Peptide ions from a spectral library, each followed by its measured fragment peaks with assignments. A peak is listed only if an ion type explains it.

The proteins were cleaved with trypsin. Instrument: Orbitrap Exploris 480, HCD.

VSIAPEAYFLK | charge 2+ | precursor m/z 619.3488
• 1138.624 | 15 "y10"
• 1051.592 | 18 "y9"
• 938.501 | 51 "y8"
• 867.465 | 100 "y7"
• 641.371 | 16 "y5"
• 608.278 | 11 "internal PEAYF"
• 434.239 | 42 "y7++"
• 407.268 | 9 "y3"
• 300.195 | 11 "b3"
• 282.183 | 31 "b3-H2O"
• 272.162 | 12 "internal SIA"
• 187.110 | 20 "b2"
• 159.114 | 8 "a2"
• 147.114 | 7 "y1"
• 129.103 | 13 "y1-H2O"
• 120.082 | 14 "imm F"
P(correct): 0.99

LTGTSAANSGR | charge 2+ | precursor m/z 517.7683
• 921.444 | 26 "y10"
• 904.426 | 4 "y10-NH3"
• 903.435 | 6 "y10-H2O"
• 820.395 | 100 "y9"
• 802.384 | 11 "y9-H2O"
• 763.371 | 16 "y8"
• 662.325 | 50 "y7"
• 575.292 | 25 "y6"
• 508.760 | 4 "prec-H2O++"
• 504.255 | 30 "y5"
• 487.234 | 3 "y5-NH3"
• 452.220 | 13 "y10-H2O++"
• 442.232 | 2 "b5-H2O"
• 433.218 | 12 "y4"
• 416.190 | 2 "y4-NH3"
• 401.695 | 10 "y9-H2O++"
• 373.183 | 3 "y8-H2O++"
• 355.198 | 2 "b4-H2O"
• 331.665 | 2 "y7++"
• 319.175 | 5 "y3"
• 260.126 | 5 "internal TGT"
• 254.151 | 10 "b3-H2O"
• 232.139 | 3 "y2"
• 215.140 | 22 "b2"
• 197.130 | 5 "b2-H2O"
• 187.145 | 32 "a2"
• 175.121 | 5 "y1"
• 159.077 | 8 "internal TG"
• 131.082 | 4 "internal TG-CO"
P(correct): 0.99

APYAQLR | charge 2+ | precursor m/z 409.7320
• 747.419 | 12 "y6"
• 650.366 | 100 "y5"
• 487.300 | 53 "y4"
• 416.263 | 9 "y3"
• 374.213 | 67 "y6++"
• 332.162 | 5 "b3"
• 175.121 | 16 "y1"
• 169.099 | 12 "b2"
• 141.104 | 26 "a2"
• 136.077 | 18 "imm Y"
P(correct): 0.98